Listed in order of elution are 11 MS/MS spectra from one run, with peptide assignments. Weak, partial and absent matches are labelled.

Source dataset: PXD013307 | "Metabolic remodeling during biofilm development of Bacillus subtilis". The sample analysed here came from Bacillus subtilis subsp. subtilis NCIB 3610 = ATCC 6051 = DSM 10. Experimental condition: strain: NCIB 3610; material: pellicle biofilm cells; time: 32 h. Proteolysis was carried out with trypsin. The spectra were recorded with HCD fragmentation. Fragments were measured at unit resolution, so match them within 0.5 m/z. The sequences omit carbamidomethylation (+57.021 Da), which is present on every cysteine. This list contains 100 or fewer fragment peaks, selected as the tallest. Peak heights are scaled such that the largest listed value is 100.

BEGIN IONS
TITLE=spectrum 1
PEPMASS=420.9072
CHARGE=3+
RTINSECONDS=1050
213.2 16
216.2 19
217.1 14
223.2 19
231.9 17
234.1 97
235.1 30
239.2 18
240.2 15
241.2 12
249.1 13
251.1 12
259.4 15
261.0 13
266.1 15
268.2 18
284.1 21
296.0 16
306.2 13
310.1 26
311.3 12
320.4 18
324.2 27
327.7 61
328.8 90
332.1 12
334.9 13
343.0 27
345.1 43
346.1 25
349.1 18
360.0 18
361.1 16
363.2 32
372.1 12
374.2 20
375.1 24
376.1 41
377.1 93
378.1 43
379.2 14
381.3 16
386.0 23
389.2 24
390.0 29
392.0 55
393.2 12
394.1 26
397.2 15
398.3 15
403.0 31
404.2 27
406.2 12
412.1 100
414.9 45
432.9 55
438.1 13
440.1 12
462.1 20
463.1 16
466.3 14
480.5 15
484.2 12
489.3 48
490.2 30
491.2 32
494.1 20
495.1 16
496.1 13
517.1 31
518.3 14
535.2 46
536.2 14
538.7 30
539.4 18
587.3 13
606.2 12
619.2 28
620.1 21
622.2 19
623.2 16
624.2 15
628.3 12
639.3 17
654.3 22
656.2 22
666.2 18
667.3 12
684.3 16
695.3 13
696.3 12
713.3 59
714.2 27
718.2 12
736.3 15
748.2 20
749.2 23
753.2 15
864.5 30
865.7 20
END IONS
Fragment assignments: 266.1 (b3-H2O+ or y2-H2O+) | 284.1 (y2+ or b3+) | 363.2 (y3-H2O+) | 381.3 (y3+) | 389.2 (y8++) | 392.0 (y12+++) | 397.2 (b4+) | 412.1 (b9++) | 414.9 (precursor-H2O+++) | 432.9 (y9++) | 438.1 (y4+) | 484.2 (b5+) | 489.3 (y10++ or b11++) | 535.2 (y5+) | 536.2 (y5+ 13C) | 864.5 (y9+)
Candidates: {"SPVLSGGKPGPHK": "99%"}
Elemental formula: C56H93N17O16; Bond coverage: 6 of 12; From protein: Cysteine synthase (cysK, P37887); Cleavage: one end was not made by the enzyme

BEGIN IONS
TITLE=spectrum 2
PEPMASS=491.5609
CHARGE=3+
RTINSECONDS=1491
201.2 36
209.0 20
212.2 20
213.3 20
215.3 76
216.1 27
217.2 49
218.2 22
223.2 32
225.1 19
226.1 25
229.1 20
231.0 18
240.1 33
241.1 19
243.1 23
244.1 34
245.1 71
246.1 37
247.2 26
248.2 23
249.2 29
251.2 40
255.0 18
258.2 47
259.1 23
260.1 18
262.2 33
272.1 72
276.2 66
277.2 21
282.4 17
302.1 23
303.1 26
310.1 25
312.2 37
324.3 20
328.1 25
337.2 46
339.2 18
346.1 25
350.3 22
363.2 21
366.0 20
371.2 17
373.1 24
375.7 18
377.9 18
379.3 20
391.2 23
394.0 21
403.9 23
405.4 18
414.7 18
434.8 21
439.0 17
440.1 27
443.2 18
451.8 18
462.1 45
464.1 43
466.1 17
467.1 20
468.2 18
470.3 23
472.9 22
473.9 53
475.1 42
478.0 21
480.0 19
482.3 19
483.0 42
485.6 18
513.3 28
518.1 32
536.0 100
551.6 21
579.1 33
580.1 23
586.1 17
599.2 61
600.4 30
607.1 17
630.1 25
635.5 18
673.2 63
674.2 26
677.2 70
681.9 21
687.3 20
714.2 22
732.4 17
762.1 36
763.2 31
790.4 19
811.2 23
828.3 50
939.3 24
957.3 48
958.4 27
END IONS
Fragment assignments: 244.1 (a3+) | 272.1 (b3+) | 276.2 (y2+) | 373.1 (y3-H2O+) | 391.2 (y3+) | 414.7 (y7++) | 462.1 (y4+) | 536.0 (y9++) | 599.2 (y5+) | 600.4 (y5+ 13C) | 714.2 (y6+) | 828.3 (y7+) | 957.3 (y8+) | 958.4 (y8+ 13C)
Candidates: {"TLGMIENN[Deamidated]HADEK": "70%", "TLGMIEN[Deamidated]NHADEK": "25%"}
The doubt is over which residue is modified.
From protein: Probable inactive metalloprotease YmfF (ymfF, O31764)

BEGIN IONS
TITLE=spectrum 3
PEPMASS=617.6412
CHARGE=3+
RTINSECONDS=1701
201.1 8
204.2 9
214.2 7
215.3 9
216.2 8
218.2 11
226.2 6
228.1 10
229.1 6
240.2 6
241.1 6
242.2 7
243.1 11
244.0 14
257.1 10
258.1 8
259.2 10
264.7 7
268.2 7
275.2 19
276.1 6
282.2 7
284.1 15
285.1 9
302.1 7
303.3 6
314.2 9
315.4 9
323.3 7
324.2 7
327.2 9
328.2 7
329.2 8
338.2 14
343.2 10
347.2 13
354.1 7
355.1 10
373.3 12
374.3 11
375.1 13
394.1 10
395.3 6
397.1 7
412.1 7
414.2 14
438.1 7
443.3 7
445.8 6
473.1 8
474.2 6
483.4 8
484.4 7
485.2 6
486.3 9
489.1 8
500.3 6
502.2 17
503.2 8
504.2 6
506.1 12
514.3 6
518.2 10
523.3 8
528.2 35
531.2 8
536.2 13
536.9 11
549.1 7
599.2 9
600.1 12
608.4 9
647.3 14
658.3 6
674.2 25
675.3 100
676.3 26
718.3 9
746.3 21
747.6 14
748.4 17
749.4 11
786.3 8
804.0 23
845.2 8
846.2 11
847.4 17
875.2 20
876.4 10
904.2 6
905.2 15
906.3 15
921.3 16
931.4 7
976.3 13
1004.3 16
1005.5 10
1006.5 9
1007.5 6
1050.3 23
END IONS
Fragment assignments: 257.1 (a2+ or y2-H2O+) | 275.2 (y2+) | 338.2 (b5++) | 397.1 (b3-NH3+) | 414.2 (b3+) | 438.1 (b7++) | 502.2 (y4+) | 528.2 (b4+) | 658.3 (b5-NH3+) | 675.3 (b5+ or b11++) | 746.3 (b6+) | 748.4 (y6+) | 847.4 (y7+) | 875.2 (b7+) | 876.4 (b7+ 13C) | 976.3 (y8+) | 1004.3 (b8+) | 1005.5 (b8+ 13C)
Candidates: {"RQENFAEEVMN[Deamidated]QVKK": "90%", "RQENFAEEVMNQ[Deamidated]VKK": "5%"}
The doubt is over which residue is modified.
Elemental formula: C78H127N23O27S; Bond coverage: 9 of 14; From protein: Elongation factor Ts (tsf, P80700)

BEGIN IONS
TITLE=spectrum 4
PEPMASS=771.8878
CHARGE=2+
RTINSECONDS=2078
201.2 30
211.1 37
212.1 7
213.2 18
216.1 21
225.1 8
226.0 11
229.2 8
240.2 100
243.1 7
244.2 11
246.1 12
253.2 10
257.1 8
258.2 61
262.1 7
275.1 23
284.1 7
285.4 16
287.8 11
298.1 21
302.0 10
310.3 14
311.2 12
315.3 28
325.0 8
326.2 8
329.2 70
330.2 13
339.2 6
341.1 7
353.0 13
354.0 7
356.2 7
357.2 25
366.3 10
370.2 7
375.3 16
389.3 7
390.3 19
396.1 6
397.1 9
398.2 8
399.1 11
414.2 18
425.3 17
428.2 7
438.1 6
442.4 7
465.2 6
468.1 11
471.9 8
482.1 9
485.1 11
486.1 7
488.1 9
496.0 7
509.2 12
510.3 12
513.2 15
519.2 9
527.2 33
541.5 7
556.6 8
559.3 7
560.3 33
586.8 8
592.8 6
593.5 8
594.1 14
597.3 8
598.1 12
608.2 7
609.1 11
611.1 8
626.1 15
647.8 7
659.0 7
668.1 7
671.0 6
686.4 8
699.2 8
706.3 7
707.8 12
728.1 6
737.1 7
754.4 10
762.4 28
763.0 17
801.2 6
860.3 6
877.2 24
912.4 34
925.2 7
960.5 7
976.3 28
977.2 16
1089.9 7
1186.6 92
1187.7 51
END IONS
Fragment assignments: 201.2 (b2+) | 240.2 (b3-H2O+) | 257.1 (y2-H2O+) | 258.2 (b3+) | 275.1 (y2+) | 329.2 (a4+) | 339.2 (b4-H2O+) | 357.2 (b4+) | 390.3 (y3+) | 519.2 (y4+) | 762.4 (y6+) | 763.0 (precursor-H2O++) | 860.3 (y7-NH3+) | 976.3 (y8+) | 977.2 (y8+ 13C) | 1186.6 (y10+) | 1187.7 (y10+ 13C)
Candidates: {"ISGVPIVN[Deamidated]NEEDQK": "75%", "ISGVPIVNN[Deamidated]EEDQK": "25%"}
The doubt is over which residue is modified.
From protein: Inosine-5'-monophosphate dehydrogenase (guaB, P21879)

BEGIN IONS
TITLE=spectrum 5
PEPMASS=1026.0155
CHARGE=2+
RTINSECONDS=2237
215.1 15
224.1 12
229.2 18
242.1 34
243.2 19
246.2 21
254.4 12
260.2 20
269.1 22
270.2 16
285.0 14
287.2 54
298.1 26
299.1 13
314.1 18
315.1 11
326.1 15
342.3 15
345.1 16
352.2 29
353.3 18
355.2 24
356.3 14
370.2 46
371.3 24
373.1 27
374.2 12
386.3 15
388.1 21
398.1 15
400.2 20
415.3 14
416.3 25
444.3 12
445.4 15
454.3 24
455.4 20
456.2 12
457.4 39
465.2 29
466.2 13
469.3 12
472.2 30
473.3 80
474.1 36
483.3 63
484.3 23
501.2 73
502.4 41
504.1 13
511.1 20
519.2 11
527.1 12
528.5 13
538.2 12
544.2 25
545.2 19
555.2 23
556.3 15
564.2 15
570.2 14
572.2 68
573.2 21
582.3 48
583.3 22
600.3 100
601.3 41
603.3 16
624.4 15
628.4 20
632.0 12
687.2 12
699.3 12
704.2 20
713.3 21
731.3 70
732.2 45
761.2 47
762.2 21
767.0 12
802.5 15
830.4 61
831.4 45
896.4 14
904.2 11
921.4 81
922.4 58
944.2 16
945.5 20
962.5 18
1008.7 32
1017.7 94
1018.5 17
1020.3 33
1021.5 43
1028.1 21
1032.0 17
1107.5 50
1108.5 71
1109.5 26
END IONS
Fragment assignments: 246.2 (y2+) | 269.1 (b3-H2O+) | 287.2 (b3+) | 370.2 (b4-H2O+) | 388.1 (b4+) | 398.1 (y4-H2O+) | 416.3 (y4+) | 473.3 (y5+) | 501.2 (b5+) | 544.2 (y6+) | 582.3 (b6-H2O+) | 600.3 (b6+) | 601.3 (b6+ 13C) | 687.2 (y7-NH3+) | 704.2 (y7+) | 713.3 (b7-H2O+) | 731.3 (b7+) | 761.2 (y8+) | 762.2 (y8+ 13C) | 830.4 (b8+) | 921.4 (y9+) | 922.4 (y9+ 13C) | 1020.3 (y10+) | 1107.5 (y11+)
Candidates: {"KGTTLVMVNSVCGCAGGIAR": "99%"}
Elemental formula: C83H147N27O27S3; Bond coverage: 15 of 19; From protein: Bacilliredoxin BrxB (brxB, P54534)

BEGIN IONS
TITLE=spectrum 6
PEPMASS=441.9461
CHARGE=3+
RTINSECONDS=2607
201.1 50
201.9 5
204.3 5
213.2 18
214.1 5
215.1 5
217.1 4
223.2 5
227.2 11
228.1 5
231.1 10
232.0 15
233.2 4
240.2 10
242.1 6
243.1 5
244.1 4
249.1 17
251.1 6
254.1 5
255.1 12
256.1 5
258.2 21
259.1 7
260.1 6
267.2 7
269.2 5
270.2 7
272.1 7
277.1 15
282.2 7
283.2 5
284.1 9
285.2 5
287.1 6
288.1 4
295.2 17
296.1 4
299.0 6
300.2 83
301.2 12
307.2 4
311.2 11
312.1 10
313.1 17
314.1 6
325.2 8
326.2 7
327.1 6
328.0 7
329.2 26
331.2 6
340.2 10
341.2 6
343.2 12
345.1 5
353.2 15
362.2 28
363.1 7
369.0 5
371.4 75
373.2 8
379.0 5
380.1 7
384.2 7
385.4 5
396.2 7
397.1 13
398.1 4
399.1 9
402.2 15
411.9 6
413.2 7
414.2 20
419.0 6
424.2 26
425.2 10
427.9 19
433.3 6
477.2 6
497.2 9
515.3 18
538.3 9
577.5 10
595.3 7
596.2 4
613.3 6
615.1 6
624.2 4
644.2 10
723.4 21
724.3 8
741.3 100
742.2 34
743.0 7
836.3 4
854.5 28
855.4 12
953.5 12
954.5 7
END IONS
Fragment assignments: 240.2 (b3-H2O+) | 258.2 (b3+) | 343.2 (a4+) | 353.2 (b4-H2O+) | 371.4 (y6++) | 402.2 (y3+) | 427.9 (y7++) | 497.2 (y4-H2O+) | 515.3 (y4+) | 577.5 (y10++) | 644.2 (y5+) | 741.3 (y6+) | 742.2 (y6+ 13C) | 854.5 (y7+) | 855.4 (y7+ 13C) | 953.5 (y8+) | 954.5 (y8+ 13C)
Candidates: {"AVSLVLPELK[Butyryl]GK": "80%"}

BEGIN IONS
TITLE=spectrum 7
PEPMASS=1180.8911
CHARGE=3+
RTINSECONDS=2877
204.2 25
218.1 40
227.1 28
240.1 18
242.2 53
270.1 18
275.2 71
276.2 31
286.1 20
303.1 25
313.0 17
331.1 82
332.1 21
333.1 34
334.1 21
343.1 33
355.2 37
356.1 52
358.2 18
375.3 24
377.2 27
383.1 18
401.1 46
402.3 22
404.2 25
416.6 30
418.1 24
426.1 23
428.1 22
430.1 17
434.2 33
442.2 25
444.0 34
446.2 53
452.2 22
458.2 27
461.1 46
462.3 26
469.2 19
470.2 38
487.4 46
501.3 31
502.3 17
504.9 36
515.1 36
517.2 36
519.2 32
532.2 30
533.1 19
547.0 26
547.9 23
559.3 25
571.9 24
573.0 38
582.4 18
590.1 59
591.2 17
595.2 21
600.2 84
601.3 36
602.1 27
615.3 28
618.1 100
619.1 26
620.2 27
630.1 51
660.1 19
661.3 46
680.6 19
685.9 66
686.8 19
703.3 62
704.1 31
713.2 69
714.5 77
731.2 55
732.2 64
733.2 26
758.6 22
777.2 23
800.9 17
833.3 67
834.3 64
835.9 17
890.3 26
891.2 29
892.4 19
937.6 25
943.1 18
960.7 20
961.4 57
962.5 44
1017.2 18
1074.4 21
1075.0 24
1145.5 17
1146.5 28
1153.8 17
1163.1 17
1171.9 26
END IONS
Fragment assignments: 275.2 (y3+) | 286.1 (b3+) | 356.1 (y4-H2O+) | 383.1 (b4-H2O+) | 401.1 (b4+) | 461.1 (y5+) | 532.2 (y6+) | 618.1 (b6+) | 619.1 (b6+ 13C) | 661.3 (y7+) | 713.2 (b7-H2O+) | 731.2 (b7+) | 833.3 (y9+) | 961.4 (y10+) | 962.5 (y10+ 13C) | 1017.2 (y20++) | 1074.4 (y11+) | 1145.5 (y12+)
Candidates: {"LATDCGIPEENCFIM[Oxidation]DNGEVLALKGDEASVAGK selected as M+1": "90%", "LATDCGIPEENCFIM[Oxidation]DN[Deamidated]GEVLALKGDEASVAGK": "5%"}
A deamidated peptide is hard to tell from a heavier isotope of the unmodified one.
Elemental formula: C148H239N39O55S3; Bond coverage: 13 of 32; From protein: Ribonuclease J1 (rnjA, Q45493)

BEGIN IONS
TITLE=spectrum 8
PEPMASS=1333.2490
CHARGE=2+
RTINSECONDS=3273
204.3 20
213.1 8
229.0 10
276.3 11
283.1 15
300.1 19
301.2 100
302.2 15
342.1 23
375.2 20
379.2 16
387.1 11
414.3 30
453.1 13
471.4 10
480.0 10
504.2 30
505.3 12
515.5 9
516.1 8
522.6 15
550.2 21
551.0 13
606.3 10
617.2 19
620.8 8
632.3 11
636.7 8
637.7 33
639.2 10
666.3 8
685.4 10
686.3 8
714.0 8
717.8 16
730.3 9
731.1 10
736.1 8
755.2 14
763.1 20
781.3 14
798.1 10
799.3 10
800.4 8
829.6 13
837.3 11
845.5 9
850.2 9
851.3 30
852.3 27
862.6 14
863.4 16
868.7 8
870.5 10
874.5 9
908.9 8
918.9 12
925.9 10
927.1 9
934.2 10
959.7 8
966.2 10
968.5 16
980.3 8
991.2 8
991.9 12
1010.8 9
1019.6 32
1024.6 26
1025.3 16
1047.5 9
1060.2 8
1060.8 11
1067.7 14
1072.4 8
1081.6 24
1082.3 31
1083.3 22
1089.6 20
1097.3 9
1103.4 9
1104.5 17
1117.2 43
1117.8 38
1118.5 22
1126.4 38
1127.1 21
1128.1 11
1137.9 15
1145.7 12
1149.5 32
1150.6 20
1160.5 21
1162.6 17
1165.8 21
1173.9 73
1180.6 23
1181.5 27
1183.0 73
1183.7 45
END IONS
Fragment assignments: 204.3 (y2+) | 300.1 (b3+) | 301.2 (y3+) | 414.3 (y4+) | 515.5 (y5+) | 550.2 (b5+) | 685.4 (y7+) | 736.1 (b7+) | 851.3 (b8+) | 1024.6 (y10+) | 1081.6 (y11+) | 1126.4 (y22++ or b22++) | 1149.5 (b11+) | 1150.6 (b11+ 13C) | 1180.6 (y12+) | 1183.0 (y23++ or b23++)
Candidates: {"LADLHSVDQGIVHVVGPELGLTLPGK selected as M+1": "60%", "LADLHSVDQ[Deamidated]GIVHVVGPELGLTLPGK": "40%"}
A deamidated peptide is hard to tell from a heavier isotope of the unmodified one.
From protein: 3-isopropylmalate dehydratase large subunit (leuC, P80858)

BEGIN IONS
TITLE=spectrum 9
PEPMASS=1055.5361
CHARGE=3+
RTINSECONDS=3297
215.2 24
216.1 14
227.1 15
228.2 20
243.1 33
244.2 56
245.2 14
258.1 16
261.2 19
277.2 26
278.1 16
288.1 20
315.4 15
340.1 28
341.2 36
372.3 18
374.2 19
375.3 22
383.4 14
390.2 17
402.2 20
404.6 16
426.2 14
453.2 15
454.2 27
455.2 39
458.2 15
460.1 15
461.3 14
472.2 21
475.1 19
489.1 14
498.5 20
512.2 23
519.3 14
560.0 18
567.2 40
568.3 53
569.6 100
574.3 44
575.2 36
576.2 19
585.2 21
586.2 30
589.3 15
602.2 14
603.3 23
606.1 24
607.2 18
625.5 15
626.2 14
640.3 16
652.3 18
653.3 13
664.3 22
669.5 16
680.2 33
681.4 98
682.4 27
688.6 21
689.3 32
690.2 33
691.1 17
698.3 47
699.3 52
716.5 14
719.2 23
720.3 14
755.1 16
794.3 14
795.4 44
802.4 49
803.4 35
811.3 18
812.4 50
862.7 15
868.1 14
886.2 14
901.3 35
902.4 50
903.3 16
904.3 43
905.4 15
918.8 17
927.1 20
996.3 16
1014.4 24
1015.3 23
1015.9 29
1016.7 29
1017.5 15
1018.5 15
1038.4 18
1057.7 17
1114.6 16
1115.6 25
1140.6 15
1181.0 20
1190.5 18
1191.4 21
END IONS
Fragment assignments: 228.2 (y2-H2O+) | 374.2 (y4+) | 426.2 (b5-NH3+) | 589.3 (y6-NH3+) | 606.1 (y6+) | 669.5 (b13++) | 698.3 (b14++) | 862.7 (b17++) | 904.3 (y9+) | 905.4 (y9+ 13C) | 927.1 (b18++)
Candidates: {"KGSGLNVETHNISGITDEMYLNALMTAGVK selected as M+1": "80%", "KGSGLNVETHN[Deamidated]ISGITDEMYLNALMTAGVK": "15%"}
A deamidated peptide is hard to tell from a heavier isotope of the unmodified one.
From protein: Uncharacterized protein YpuA (ypuA, P31847)

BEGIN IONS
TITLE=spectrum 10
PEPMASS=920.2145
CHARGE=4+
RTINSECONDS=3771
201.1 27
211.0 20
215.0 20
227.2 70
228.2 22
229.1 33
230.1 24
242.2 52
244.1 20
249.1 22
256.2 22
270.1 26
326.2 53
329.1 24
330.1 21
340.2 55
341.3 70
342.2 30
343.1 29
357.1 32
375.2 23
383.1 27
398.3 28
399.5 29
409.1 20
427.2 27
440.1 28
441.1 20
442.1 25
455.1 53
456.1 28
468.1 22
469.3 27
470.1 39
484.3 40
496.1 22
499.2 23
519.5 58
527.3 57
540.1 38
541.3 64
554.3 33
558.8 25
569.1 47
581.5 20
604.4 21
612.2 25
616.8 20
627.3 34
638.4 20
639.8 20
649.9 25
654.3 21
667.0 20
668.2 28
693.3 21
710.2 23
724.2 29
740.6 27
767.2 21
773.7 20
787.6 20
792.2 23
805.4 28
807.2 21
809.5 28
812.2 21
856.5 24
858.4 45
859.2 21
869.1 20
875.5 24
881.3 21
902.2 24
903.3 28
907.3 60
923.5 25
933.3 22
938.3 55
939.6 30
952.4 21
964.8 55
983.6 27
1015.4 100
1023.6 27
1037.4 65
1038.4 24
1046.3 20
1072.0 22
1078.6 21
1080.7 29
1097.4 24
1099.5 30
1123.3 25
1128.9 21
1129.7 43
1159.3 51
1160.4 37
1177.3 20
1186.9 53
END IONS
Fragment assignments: 256.2 (b3+) | 341.3 (y3+) | 440.1 (y4+) | 484.3 (b5+) | 527.3 (y5+) | 693.3 (b7-NH3+) | 710.2 (b7+) | 805.4 (y7+) | 809.5 (b8+) | 875.5 (b17++) | 907.3 (y16++) | 933.3 (y8+) | 938.3 (b9+) | 964.8 (y17++) | 1015.4 (y18++) | 1037.4 (b10+) | 1038.4 (b10+ 13C) | 1046.3 (y9+) | 1072.0 (y19++) | 1099.5 (b21++) | 1129.7 (y20++) | 1159.3 (y10+) | 1160.4 (y10+ 13C) | 1186.9 (y21++)
Candidates: {"AALNNPEVEVVAVNDLTDAN[Deamidated]M[Oxidation]LAHLLQYDSVHGK": "70%", "AALNNPEVEVVAVNDLTDANM[Oxidation]LAHLLQYDSVHGK selected as M+1": "20%"}
A deamidated peptide is hard to tell from a heavier isotope of the unmodified one.
From protein: Glyceraldehyde-3-phosphate dehydrogenase 1 (gapA, P09124)

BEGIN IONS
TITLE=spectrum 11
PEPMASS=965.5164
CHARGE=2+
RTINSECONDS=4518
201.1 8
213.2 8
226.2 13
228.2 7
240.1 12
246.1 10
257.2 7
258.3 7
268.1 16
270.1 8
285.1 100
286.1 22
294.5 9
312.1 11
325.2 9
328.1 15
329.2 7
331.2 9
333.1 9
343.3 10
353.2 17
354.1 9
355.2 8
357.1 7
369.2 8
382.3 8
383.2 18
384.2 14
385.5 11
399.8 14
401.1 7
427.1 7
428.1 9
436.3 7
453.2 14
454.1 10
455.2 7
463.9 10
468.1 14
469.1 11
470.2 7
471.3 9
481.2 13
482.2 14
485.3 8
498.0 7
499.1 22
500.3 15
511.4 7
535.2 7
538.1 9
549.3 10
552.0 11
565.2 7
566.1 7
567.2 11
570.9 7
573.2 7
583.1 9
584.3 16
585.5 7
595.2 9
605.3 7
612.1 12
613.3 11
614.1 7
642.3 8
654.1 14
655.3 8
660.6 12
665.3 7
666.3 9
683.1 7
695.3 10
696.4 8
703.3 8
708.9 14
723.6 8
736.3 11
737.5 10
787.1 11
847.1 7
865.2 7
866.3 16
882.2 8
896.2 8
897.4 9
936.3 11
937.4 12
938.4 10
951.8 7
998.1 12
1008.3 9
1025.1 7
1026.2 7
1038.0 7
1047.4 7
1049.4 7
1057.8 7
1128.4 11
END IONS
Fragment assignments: 257.2 (a3+) | 268.1 (b3-NH3+) | 285.1 (b3+) | 481.2 (b5-H2O+) | 482.2 (b5-NH3+) | 499.1 (b5+) | 535.2 (y4-NH3+) | 584.3 (a6+) | 595.2 (b6-NH3+) | 612.1 (b6+) | 665.3 (y5+) | 736.3 (y6+) | 865.2 (y7+) | 936.3 (y8+) | 1049.4 (y9+)
Candidates: {"NGIVDLPATLAEALEEFK": "99%"}
Elemental formula: C87H140N20O29; Bond coverage: 8 of 17; From protein: Glutamine synthetase (glnA, P12425); Cleavage: one end was not made by the enzyme